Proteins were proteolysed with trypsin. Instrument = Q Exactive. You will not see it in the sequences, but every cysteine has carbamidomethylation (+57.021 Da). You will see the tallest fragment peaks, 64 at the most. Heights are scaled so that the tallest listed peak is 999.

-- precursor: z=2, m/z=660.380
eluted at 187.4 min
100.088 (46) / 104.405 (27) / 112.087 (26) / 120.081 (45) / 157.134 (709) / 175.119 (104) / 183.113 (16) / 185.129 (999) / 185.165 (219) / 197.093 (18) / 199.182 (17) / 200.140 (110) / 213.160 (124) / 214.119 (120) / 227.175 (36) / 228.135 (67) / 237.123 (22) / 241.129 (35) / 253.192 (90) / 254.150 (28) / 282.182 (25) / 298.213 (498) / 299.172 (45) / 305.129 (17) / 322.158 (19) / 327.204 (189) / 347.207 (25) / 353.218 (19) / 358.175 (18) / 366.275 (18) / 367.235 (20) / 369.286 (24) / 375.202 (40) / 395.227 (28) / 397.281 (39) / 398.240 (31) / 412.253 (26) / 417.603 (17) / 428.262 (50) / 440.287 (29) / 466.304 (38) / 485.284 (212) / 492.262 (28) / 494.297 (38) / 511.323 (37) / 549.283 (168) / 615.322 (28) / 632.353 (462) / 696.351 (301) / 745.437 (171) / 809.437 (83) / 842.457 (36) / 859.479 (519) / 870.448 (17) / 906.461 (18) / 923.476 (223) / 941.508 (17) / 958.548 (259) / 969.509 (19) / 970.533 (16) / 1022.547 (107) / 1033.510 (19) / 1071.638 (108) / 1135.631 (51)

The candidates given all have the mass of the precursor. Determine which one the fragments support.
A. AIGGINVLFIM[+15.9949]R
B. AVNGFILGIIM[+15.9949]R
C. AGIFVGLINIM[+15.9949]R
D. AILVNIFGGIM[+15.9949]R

Best fit: D

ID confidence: almost certain
What each peak is: 175.119 [y1] | 322.158 [y2] | 492.262 [y4] | 549.283 [y5] | 696.351 [y6] | 809.437 [y7] | 923.476 [y8] | 1022.547 [y9] | 1135.631 [y10] | 185.129 [b2] | 298.213 [b3] | 397.281 [b4] | 511.323 [b5] | 305.129 [y2-NH3] | 428.262 [y4-CH4SO] | 485.284 [y5-CH4SO] | 632.353 [y6-CH4SO] | 745.437 [y7-CH4SO] | 859.479 [y8-CH4SO] | 958.548 [y9-CH4SO] | 1071.638 [y10-CH4SO] | 494.297 [b5-NH3] | 157.134 [a2] | 369.286 [a4] | 185.165 [internal-LV-CO] | 199.182 [internal-IL-CO] | 200.140 [internal-NI-CO] | 213.160 [internal-LV] | 214.119 [internal-VN] | 227.175 [internal-IL] | 228.135 [internal-NI] | 327.204 [internal-LVN] | 375.202 [internal-NIF] | 440.287 [internal-ILVN] | 112.087 [R-NH3 immonium] | 120.081 [F immonium]